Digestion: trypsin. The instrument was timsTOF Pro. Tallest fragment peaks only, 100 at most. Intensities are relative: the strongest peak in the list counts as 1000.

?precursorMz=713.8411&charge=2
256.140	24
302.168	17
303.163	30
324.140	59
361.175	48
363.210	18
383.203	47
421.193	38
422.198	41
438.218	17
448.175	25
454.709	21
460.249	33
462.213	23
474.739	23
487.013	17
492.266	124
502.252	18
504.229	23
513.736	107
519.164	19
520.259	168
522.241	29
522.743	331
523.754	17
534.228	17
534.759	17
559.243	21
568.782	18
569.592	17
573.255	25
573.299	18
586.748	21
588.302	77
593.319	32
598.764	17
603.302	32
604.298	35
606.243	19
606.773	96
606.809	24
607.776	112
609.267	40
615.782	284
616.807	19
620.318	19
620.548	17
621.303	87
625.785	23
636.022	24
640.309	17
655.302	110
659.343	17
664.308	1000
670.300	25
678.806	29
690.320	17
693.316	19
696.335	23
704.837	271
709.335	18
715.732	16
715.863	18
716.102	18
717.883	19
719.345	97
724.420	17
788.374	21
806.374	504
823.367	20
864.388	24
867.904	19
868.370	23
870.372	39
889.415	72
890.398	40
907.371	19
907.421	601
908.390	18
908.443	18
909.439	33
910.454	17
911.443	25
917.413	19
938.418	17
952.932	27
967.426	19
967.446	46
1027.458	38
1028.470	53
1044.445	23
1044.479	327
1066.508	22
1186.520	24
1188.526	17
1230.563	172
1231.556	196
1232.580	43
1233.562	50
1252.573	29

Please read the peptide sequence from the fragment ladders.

Charge 2+ and m/z 713.8411 put the neutral mass of the precursor at 1425.668 Da.

y series read C-terminus first; origin at water plus a proton (19.018):
y? 361.175: +342.157 = an open gap
y? 460.249: +99.074 = V
y? 588.302: +128.053 = Q
y? 719.345: +131.043 = M
y? 806.374: +87.029 = S
y? 907.421: +101.047 = T
y? 1044.479: +137.058 = H
y? 1230.563: +186.084 = W
Step from the final y ion to the whole peptide (MH+): 196.11 = a gap that fits P + V (order open)

Here is the b series, read from the N-terminus and starting from a proton (1.007):
b? 383.203: +382.196 = an open gap
b? 520.259: +137.056 = H
b? 621.303: +101.044 = T
b? 967.446: +346.143 = an open gap
b? 1066.508: +99.062 = V
b? 1252.573: +186.065 = a gap that fits W, or A + D, or E + G (order open)
Step from the last b ion to MH+ less water: 156.09 = R

Putting the steps together: [196.11]WHTSMQV[186.065]R. This is not a full sequence.

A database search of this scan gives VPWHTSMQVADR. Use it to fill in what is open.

Gap 196.11 -> VP (196.121)
Gap 186.065 -> AD (186.064)
Whole peptide: calculated 1425.682 Da, measured 1425.668.

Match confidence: confident
Peak labels:
int. WH	324.140
y(3)	361.175
b(3)	383.203
int. PWH	421.193
y(4)	460.249
a(4)	492.266
b(4)-H2O	502.252
y(9)-H2O^2	513.736
b(4)	520.259
int. PWHT	522.241
y(9)^2	522.743
y(5)	588.302
b(5)-H2O	603.302
y(10)-H2O^2	606.773
y(10)^2	615.782
b(5)	621.303
y(11)-H2O^2	655.302
y(11)^2	664.308
b(6)-H2O	690.320
precursor-H2O^2	704.837
y(6)	719.345
y(7)-H2O	788.374
y(7)	806.374
y(8)-H2O	889.415
y(8)-NH3	890.398
y(8)	907.421
b(8)	967.446
y(9)-NH3	1027.458
y(9)	1044.479
b(9)	1066.508
y(10)	1230.563
y(10) iso1	1231.556
b(11)	1252.573